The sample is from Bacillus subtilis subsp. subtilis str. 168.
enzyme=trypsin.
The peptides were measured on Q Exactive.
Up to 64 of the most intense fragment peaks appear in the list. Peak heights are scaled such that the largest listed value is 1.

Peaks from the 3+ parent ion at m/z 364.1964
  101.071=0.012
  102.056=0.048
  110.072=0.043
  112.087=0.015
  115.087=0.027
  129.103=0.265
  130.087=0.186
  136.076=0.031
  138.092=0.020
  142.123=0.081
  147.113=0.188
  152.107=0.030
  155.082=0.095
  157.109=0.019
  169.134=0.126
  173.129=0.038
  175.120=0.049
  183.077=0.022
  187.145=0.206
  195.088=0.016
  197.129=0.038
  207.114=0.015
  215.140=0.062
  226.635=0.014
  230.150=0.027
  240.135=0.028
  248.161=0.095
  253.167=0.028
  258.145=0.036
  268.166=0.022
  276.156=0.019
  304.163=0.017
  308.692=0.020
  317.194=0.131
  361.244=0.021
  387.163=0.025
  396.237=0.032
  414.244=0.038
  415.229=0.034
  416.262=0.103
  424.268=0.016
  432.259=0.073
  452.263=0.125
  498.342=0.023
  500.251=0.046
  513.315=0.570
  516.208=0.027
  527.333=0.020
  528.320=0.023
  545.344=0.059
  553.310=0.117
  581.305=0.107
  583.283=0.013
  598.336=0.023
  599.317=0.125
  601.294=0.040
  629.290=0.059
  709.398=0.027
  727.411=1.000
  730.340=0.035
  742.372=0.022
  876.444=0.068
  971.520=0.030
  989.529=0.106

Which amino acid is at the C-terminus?
K, that is, lysine.

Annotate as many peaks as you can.
y1-H2O at 129.103, a2 at 187.145, y1 at 147.113, y1-NH3 at 130.087, y8 at 989.529, y2 at 248.161, y7 at 876.444, b2 at 215.140, E immonium at 102.056, int(LRDD) at 500.251, b5 at 601.294, b2-H2O at 197.129, b6 at 730.340, y8-H2O at 971.520, y2-H2O at 230.150, int(RDDE) at 516.208, int(RDD) at 387.163, y3 at 361.244, R-NH3 immonium at 112.087, b5-H2O at 583.283

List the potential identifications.
TLRDDELTK (0.99)